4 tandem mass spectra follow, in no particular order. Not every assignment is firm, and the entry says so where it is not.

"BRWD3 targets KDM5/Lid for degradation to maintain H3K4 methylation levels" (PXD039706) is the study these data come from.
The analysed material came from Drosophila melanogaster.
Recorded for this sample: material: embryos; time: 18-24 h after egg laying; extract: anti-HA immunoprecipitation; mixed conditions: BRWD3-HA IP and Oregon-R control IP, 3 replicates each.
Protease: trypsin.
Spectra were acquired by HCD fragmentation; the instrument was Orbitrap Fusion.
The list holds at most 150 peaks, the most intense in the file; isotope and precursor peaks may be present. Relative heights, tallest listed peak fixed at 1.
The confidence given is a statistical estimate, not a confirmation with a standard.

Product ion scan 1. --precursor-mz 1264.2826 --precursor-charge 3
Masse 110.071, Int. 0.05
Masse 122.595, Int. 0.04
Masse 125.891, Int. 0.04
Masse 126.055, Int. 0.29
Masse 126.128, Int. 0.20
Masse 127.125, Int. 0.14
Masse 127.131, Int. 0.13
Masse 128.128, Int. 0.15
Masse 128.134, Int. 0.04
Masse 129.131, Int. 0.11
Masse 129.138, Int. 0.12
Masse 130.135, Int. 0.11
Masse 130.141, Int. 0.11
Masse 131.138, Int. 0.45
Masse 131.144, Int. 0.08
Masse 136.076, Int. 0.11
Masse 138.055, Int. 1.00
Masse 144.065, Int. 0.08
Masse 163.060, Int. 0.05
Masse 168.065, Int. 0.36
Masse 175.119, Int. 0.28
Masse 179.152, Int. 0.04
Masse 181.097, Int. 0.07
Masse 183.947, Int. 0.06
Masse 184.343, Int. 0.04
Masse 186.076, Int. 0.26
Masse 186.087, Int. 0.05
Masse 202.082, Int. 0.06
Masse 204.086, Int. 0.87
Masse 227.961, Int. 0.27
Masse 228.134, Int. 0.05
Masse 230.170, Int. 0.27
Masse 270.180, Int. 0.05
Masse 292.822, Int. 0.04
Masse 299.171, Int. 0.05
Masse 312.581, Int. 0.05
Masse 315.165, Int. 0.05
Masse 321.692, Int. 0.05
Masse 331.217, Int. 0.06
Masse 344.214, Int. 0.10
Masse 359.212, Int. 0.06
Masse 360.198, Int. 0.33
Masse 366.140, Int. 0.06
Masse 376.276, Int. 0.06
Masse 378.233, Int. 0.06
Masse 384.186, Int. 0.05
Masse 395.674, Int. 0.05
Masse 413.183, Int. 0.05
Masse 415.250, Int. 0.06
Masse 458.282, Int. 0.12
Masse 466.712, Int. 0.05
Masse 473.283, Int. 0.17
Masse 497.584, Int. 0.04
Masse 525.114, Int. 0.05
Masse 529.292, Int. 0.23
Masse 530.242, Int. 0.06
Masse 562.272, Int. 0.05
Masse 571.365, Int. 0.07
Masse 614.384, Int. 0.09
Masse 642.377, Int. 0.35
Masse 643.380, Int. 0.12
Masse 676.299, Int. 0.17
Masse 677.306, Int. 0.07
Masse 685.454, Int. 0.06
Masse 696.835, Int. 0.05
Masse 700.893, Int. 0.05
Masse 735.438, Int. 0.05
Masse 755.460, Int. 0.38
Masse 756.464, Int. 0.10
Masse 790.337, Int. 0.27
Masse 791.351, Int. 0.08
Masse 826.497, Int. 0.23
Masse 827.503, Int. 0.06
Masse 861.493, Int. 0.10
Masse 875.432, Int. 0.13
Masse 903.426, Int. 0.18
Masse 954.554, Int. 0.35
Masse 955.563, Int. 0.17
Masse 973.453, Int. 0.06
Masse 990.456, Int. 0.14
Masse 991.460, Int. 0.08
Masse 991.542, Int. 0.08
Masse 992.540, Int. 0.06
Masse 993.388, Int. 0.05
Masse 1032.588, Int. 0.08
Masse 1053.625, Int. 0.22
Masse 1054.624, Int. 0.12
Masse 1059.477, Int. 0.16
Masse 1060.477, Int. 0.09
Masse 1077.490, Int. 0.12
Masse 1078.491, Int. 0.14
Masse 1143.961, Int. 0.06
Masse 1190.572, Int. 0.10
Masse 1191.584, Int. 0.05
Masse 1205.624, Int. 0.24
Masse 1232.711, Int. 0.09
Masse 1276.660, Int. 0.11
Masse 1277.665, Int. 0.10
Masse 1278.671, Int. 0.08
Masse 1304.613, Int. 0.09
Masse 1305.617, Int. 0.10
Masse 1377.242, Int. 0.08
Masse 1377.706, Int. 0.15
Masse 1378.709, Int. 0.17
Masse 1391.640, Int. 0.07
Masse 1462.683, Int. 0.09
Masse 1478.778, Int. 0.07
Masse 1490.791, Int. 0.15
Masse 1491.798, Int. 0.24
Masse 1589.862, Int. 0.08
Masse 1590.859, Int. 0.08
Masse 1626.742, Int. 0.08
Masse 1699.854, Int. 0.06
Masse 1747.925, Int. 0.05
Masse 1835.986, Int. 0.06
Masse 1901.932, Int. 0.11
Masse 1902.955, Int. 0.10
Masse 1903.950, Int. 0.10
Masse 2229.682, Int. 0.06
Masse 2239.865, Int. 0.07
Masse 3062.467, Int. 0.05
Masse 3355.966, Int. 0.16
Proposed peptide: [TMT6plex]-ESDDNLSSINSAYTDNSSAVLTANTEQFIIGQR isolated at M+1
Estimated confidence: 0.98
Matched intensity: 42%
Protein's organism: Drosophila melanogaster
Precursor neutral mass: 3789.826 Da (M+1 peak)
Residues the ladder does not order: S2-D4, Y13-S17, S18-A19, N24-E26, Q27-I29, G31-Q32
Fragment matches: reporter ion (131.138); y3 (360.198); y1 (175.119); b5 (790.337); tag ion (230.170); y13 iso1 (1491.798); y10 (1205.624); reporter ion (126.128); b6 (903.426); y12 iso1 (1378.709); b4 (676.299); y4 (473.283); b8-H2O (1059.477); reporter ion (128.128); y13 (1490.791); y12 (1377.706); b8 iso1 (1078.491); reporter ion (127.125); b7 (990.456); reporter ion (127.131); a6 (875.432); b8 (1077.490); reporter ion (129.138); reporter ion (130.135); reporter ion (129.131); Imm-Y (136.076); y11 (1276.660); reporter ion (130.141); y11 iso1 (1277.665); b9 (1190.572); y7 (861.493); b10 iso1 (1305.617); b8-H2O iso1 (1060.477); b12 (1462.683); b10 (1304.613); y14 (1589.862); reporter ion (131.144); y14 iso1 (1590.859); y11 iso2 (1278.671); b7 iso1 (991.460); b11 (1391.640); b4 iso1 (677.306); b1 (359.212); a1 (331.217); int IGQ (299.171); y16 (1747.925); b9 iso1 (1191.584); int NLS (315.165); reporter ion (128.134)

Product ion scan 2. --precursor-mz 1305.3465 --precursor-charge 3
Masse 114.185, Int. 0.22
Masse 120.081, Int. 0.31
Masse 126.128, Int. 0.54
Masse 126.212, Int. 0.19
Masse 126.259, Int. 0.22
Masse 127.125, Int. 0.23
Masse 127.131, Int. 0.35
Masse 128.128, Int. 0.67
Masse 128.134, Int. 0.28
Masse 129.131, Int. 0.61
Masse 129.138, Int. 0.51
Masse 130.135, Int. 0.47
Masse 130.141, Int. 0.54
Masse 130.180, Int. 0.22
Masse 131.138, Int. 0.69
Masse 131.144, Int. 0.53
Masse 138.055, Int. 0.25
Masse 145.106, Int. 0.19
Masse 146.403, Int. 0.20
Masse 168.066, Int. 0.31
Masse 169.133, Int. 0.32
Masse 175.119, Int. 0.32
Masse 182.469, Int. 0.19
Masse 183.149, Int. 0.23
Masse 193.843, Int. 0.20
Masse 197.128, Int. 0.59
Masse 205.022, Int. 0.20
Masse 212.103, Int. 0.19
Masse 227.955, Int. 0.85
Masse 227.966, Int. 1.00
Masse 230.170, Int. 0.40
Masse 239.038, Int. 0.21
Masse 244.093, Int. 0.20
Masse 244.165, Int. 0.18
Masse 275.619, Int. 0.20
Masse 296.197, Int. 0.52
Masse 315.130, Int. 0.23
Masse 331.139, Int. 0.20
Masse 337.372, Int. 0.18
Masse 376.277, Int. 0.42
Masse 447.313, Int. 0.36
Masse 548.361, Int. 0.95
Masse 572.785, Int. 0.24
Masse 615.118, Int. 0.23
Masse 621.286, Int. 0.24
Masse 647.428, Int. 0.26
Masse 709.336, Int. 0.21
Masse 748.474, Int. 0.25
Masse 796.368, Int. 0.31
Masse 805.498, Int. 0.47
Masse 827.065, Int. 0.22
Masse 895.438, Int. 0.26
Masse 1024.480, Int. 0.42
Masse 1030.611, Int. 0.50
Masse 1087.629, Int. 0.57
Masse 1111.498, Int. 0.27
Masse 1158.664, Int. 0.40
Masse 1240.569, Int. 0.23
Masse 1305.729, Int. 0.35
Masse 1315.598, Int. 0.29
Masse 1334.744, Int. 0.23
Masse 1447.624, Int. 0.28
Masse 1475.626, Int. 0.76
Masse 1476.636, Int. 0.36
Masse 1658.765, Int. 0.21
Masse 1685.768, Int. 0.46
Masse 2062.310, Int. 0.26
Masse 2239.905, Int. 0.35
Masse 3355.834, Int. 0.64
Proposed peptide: [TMT6plex]-SDYNSVESFGC[Carbamidomethyl]PLPVVVNEALTFAGPGAGTVTAK[TMT6plex] isolated at M+1
Estimated confidence: 0.95
Matched intensity: 63%
Protein's organism: Drosophila melanogaster
Precursor neutral mass: 3913.018 Da (M+1 peak)
Residues the ladder does not order: S1-N4, S8-G10, P12-L13, P14-F23, P26-A28
Fragment matches: y3 (548.361); b11 (1475.626); reporter ion (131.138); reporter ion (128.128); reporter ion (129.131); int PV (197.128); y10 (1087.629); reporter ion (126.128); reporter ion (130.141); reporter ion (131.144); int PVV (296.197); reporter ion (129.138); y9 (1030.611); y6 (805.498); reporter ion (130.135); b13 (1685.768); b7 (1024.480); y1 (376.277); y11 (1158.664); tag ion (230.170); y2 (447.313); b11 iso1 (1476.636); reporter ion (127.131); int PV-CO (169.133); Imm-F (120.081); b5 (796.368); b10 (1315.598); reporter ion (128.134); y4 (647.428); b6 (895.438); y5 (748.474); int NEA (315.130); reporter ion (127.125); b9-H2O (1240.569); b4 (709.336); int NE (244.093); int GPG (212.103)

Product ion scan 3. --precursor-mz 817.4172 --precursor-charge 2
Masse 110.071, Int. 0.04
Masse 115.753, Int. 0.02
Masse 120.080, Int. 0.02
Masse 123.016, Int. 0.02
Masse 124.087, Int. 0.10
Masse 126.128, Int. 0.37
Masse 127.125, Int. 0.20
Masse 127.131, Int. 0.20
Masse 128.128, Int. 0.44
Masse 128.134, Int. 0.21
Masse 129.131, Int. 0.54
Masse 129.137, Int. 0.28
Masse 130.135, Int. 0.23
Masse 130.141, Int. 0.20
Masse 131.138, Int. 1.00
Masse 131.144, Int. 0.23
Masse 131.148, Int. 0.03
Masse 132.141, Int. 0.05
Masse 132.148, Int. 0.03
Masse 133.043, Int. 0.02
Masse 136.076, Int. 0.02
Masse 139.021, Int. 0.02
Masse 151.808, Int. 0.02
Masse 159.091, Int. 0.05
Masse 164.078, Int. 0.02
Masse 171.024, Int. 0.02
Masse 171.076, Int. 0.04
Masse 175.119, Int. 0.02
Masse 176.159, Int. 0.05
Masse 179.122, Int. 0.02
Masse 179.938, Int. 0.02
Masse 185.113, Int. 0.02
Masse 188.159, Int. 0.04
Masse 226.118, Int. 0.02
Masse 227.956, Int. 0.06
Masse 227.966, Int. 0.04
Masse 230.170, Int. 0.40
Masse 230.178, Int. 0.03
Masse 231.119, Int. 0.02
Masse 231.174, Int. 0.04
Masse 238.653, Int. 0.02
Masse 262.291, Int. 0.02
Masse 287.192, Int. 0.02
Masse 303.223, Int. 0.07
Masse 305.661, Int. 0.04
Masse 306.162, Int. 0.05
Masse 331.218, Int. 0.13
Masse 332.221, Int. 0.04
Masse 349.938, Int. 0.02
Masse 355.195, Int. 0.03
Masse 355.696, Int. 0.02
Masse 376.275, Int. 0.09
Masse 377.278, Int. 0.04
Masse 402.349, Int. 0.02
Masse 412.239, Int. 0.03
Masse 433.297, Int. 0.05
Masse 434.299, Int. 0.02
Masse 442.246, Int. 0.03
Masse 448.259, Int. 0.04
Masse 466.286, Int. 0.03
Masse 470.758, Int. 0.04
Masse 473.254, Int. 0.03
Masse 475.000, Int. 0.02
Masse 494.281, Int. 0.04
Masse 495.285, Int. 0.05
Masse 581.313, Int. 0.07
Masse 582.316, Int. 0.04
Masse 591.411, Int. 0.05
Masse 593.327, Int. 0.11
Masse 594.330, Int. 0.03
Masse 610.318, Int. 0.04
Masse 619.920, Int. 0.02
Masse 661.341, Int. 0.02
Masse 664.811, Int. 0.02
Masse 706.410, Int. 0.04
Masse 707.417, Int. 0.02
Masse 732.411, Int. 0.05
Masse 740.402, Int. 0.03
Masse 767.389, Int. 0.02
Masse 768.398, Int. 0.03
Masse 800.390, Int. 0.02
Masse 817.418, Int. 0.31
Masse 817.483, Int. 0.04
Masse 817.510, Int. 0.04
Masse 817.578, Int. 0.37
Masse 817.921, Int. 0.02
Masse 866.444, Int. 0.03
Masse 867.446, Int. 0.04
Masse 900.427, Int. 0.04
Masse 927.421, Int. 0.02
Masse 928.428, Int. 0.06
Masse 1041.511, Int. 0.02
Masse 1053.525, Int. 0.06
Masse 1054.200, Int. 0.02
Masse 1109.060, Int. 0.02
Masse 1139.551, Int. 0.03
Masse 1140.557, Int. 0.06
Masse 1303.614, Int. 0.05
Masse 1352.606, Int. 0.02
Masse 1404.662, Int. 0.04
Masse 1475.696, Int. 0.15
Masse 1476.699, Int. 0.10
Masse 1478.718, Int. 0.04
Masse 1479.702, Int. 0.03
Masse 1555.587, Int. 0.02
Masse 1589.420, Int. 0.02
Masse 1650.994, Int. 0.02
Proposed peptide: [TMT6plex]-TYSWC[Carbamidomethyl]LC[Carbamidomethyl]GK[TMT6plex] isolated at M+1
Estimated confidence: 0.99
Matched intensity: 67%
Protein's organism: Drosophila melanogaster
Precursor neutral mass: 1632.820 Da (M+1 peak)
Residues the ladder does not order: none
Fragment matches: reporter ion (131.138); reporter ion (129.131); reporter ion (128.128); tag ion (230.170); reporter ion (126.128); reporter ion (129.137); reporter ion (130.135); reporter ion (131.144); reporter ion (128.134); reporter ion (127.125); reporter ion (127.131); reporter ion (130.141); b1 (331.218); y3 (593.327); y1 (376.275); b3 (581.313); a1 (303.223); y7 iso1 (1140.557); b5 iso1 (928.428); y2 (433.297); reporter ion iso1 (132.141); Imm-W (159.091); b2 (494.281); b3 iso1 (582.316); y5 iso1 (867.446); y1 iso1 (377.278); tag ion iso1 (231.174); y4 (706.410); b1 iso1 (332.221); y3 iso1 (594.330); y5 (866.444); reporter ion (131.148); y7 (1139.551); b4 iso1 (768.398); a2 (466.286); reporter ion iso1 (132.148); b5 (927.421); Imm-C(cam) (133.043); y4 iso1 (707.417); b4 (767.389); y2 iso1 (434.299); Imm-Y (136.076)

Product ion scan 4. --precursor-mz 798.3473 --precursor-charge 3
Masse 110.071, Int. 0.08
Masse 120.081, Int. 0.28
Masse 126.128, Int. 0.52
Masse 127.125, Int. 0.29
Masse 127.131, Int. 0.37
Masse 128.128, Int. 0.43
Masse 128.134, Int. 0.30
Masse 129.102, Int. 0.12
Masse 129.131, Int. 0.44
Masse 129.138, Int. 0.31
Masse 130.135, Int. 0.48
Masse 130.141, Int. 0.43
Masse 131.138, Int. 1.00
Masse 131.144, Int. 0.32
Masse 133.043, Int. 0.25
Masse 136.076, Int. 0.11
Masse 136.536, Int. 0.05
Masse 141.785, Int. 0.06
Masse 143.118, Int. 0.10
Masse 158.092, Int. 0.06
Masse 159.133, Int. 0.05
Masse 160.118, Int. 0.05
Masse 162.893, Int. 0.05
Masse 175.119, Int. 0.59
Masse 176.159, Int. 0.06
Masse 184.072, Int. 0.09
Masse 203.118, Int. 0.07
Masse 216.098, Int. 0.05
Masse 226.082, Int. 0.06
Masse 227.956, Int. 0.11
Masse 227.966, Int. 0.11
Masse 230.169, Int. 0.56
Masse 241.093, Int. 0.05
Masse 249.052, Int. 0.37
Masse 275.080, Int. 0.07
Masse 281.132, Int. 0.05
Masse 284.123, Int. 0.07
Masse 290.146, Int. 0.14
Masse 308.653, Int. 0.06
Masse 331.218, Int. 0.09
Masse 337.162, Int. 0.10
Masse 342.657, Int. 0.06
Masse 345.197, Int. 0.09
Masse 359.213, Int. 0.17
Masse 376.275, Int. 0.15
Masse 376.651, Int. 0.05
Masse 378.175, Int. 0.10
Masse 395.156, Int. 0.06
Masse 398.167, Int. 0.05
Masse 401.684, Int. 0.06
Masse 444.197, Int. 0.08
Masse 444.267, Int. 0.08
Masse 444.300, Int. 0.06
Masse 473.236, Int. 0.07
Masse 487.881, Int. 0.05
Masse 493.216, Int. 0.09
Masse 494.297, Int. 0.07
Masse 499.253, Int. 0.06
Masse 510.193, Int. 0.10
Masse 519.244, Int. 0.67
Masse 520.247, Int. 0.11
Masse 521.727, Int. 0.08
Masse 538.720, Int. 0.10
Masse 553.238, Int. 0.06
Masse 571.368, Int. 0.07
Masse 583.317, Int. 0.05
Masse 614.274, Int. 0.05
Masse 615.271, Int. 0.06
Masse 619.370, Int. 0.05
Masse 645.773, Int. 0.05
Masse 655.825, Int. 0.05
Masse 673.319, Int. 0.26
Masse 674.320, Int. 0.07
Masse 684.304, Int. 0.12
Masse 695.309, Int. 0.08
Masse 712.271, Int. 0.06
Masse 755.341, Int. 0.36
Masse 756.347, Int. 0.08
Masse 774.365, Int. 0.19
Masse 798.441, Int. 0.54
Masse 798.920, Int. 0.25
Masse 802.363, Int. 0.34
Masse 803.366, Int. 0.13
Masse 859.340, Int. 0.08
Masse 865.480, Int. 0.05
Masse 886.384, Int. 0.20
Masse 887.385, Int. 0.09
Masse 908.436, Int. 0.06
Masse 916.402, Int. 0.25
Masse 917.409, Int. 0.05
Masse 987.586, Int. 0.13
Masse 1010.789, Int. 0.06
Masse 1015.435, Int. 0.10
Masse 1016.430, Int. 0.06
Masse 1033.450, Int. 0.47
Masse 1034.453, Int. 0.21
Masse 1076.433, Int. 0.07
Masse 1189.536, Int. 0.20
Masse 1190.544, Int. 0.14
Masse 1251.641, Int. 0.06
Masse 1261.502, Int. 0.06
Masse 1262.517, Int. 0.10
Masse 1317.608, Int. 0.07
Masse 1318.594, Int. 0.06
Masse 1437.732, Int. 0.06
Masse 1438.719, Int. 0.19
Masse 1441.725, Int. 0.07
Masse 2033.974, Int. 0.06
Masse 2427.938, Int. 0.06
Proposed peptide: [TMT6plex]-EC[Carbamidomethyl]PGENC[Carbamidomethyl]GAGVFMAAH[Carbamidomethyl]EDR
Estimated confidence: 0.65
Alternatives: [TMT6plex]-EC[Carbamidomethyl]PGENC[Carbamidomethyl]GAGVFMAAHE[Carbamidomethyl]DR 0.05
Precursor neutral mass: 2392.020 Da
Fragment matches (first sequence): reporter ion (131.138); b2 (519.244); y1 (175.119); tag ion (230.169); reporter ion (126.128); reporter ion (130.135); y8 (1033.450); reporter ion (129.131); reporter ion (128.128); reporter ion (130.141); reporter ion (127.131); y6 (755.341); b5 (802.363); reporter ion (131.144); reporter ion (129.138); reporter ion (128.134); reporter ion (127.125); Imm-F (120.081); b4 (673.319); b6 (916.402); Imm-C(cam) (133.043); y8 iso1 (1034.453); y7 (886.384); y10 (1189.536); a5 (774.365); b1 (359.213); y10 iso1 (1190.544); y2 (290.146); b5 iso1 (803.366); y5 (684.304); b2 iso1 (520.247); int AH[Carbamidomethyl]ED (510.193); y8-H2O (1015.435); y6 2+ (378.175); int AAH[Carbamidomethyl] (337.162); a1 (331.218); y7 iso1 (887.385); y6 iso1 (756.347); Imm-H (110.071); int PGE (284.123); int NC[Carbamidomethyl] (275.080); b4 iso1 (674.320); y12 (1317.608); b7 (1076.433); b10 (1261.502); y5 2+ (342.657); y8-H2O iso1 (1016.430); y1-NH3 (158.092); int PGEN (398.167); b6 iso1 (917.409)